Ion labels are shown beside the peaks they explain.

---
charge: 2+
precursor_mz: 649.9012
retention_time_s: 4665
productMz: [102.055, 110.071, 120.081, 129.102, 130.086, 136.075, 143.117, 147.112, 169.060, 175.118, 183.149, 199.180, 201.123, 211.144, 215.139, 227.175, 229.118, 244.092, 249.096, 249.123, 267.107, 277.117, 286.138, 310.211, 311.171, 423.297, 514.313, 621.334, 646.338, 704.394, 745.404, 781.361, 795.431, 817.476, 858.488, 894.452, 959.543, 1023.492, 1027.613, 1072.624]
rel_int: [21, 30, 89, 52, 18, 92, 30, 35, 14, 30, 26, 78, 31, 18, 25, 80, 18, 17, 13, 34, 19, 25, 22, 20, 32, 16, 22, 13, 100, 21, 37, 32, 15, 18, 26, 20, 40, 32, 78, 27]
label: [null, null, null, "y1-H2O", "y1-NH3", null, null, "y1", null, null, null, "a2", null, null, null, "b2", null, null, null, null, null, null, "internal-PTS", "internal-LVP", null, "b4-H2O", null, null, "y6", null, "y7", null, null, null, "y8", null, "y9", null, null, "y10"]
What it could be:
* LLLTLVPTSDVK	0.99
Mods: none | Monoisotopic mass: 1297.7857 Da | Share of listed intensity explained: 40% | Protein match: Carboxylic ester hydrolase (100120396, A0A7M7Q1B4) | Location: 305-316 | Precursor neutral mass: 1297.788 Da | Order taken from the database: P7-V11

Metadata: Source species: Nasonia vitripennis. Cleavage enzyme: trypsin. Acquisition instrument: Q Exactive HF.